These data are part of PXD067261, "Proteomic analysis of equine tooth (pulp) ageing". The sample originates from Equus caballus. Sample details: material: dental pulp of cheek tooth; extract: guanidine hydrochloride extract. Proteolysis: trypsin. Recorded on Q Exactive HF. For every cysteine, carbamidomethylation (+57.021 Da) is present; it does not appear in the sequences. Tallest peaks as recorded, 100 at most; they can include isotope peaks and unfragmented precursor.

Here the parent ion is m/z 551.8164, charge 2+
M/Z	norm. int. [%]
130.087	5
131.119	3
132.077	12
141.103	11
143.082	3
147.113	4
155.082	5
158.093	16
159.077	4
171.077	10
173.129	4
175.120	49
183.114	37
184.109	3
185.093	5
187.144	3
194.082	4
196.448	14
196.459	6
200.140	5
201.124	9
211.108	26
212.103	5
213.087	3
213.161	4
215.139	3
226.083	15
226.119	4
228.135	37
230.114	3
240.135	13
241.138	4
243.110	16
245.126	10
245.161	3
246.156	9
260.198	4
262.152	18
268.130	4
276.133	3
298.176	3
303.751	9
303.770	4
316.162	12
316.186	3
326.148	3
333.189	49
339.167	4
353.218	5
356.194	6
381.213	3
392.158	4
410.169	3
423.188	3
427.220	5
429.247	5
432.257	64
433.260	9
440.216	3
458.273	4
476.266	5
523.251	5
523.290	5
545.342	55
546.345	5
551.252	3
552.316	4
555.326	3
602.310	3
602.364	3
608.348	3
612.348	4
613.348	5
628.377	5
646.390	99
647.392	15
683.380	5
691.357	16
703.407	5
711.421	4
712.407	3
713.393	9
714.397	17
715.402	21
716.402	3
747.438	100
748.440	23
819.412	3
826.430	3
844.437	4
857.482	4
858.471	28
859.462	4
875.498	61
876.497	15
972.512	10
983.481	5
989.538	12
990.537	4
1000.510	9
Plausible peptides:
1. LNQTTLVASR, 99%
Modifications: none
Elemental formula: C46H83N15O16
Theoretical neutral mass: 1101.6142 Da
Precursor mass error: +3.6 ppm
Share of listed intensity explained: 67%
Cleavages seen: 9 of 9
Order not fixed by the main ion series: none
Fragment assignments: y1 = 175.120, y2 = 262.152, y3 = 333.189, y4 = 432.257, y5 = 545.342, y6 = 646.390, y7 = 747.438, y8 = 875.498, y9 = 989.538, b2 = 228.135, b3 = 356.194, y1-NH3 = 158.093, y2-NH3 = 245.126, y3-NH3 = 316.162, y6-H2O = 628.377, y8-H2O = 857.482, y8-NH3 = 858.471, y8-H2O^2 = 429.247, y9-NH3 = 972.512, b2-NH3 = 211.108, b3-NH3 = 339.167, b4-NH3 = 440.216, a2 = 200.140, internal AS = 159.077, internal TL-CO = 187.144, internal QT-H2O = 212.103, internal LV = 213.161, internal TL = 215.139, internal QT = 230.114, internal NQ = 243.110, internal TTL-H2O = 298.176, internal TTL = 316.186, y4 iso1 = 433.260, y5 iso1 = 546.345, y6 iso1 = 647.392, y7 iso1 = 748.440, y8 iso1 = 876.497, y9 iso1 = 990.537